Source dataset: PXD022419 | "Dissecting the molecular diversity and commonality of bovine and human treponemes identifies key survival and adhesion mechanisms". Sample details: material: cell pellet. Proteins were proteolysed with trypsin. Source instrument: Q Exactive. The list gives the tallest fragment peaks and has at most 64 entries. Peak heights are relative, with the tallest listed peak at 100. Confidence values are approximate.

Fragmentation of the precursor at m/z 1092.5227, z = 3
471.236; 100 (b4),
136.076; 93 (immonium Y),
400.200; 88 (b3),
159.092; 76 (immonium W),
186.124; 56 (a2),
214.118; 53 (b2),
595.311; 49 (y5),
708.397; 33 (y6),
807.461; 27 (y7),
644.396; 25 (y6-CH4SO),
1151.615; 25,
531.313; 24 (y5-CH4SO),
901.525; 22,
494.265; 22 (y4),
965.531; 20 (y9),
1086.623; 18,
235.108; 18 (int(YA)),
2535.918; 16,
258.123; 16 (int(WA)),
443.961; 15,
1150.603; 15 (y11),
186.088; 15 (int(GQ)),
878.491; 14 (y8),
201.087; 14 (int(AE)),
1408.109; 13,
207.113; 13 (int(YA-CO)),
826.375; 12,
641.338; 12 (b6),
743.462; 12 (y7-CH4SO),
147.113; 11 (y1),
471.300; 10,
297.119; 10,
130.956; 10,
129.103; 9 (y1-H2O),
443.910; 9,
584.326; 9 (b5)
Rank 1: NVWAIGVDSDQYEDGIYAEGQSAVLTSM[+15.9949]IK (probable)
Formula: C143H219N35O51S | Precursor error: +3.7 ppm | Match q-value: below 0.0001 | Measured neutral mass: 3274.546 Da